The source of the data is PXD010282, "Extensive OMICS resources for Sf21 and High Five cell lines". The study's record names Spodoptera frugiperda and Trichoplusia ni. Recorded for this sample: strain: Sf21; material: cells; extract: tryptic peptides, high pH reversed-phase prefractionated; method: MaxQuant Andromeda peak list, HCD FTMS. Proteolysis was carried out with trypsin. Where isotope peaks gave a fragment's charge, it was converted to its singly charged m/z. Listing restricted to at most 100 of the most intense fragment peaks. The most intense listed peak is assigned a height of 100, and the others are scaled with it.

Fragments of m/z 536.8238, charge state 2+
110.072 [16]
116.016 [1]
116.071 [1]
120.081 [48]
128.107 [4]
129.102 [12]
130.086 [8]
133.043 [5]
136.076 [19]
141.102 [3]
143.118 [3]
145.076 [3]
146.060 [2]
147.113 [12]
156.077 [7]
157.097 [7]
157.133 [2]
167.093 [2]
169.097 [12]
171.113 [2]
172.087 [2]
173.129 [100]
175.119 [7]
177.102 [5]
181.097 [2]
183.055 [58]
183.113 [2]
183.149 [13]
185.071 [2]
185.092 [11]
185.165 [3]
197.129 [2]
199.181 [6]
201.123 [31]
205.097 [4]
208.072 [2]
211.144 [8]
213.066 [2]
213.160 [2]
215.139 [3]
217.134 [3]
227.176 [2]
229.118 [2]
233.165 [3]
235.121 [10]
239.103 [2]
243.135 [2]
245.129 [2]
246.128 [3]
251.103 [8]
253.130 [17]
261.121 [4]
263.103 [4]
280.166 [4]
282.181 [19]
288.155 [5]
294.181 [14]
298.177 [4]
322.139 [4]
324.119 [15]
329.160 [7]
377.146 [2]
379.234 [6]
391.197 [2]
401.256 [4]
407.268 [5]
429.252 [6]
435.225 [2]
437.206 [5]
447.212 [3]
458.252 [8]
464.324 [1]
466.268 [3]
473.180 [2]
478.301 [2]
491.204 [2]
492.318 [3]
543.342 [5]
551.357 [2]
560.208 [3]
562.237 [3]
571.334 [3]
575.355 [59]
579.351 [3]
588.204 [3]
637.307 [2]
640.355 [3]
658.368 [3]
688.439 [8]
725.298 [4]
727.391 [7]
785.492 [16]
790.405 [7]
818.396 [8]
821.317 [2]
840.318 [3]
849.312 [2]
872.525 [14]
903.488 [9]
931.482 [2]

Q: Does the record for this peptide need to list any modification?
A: The answer is no.

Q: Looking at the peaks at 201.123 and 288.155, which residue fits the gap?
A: Taking the difference yields 87.032, in agreement with serine (S), residue mass 87.032.

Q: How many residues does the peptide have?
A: 10 amino acid residues.

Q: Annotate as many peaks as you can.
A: [(147.113, "y1 +K"), (294.181, "y2 +F"), (407.268, "y3 +I"), (478.301, "y4 +A"), (575.355, "y5 +P"), (688.439, "y6 +L"), (785.492, "y7 +P"), (872.525, "y8 +S"), (201.123, "b2 +SI"), (288.155, "b3 +S"), (129.102, "y1-H2O"), (130.086, "y1-NH3"), (183.113, "b2-H2O"), (173.129, "a2"), (141.102, "int(PA-CO)"), (157.097, "int(SP-CO)"), (169.097, "int(PA)"), (183.149, "int(PL-CO)"), (185.092, "int(SP)"), (211.144, "int(PL)"), (280.166, "int(ISP-H2O)"), (282.181, "int(LPA)"), (298.177, "int(ISP)"), (379.234, "int(PLPA)"), (429.252, "int(PAIF)"), (492.318, "int(PLPAI)"), (120.081, "imm(F)")]

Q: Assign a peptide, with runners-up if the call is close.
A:
1. SISPLPAIFK [99%]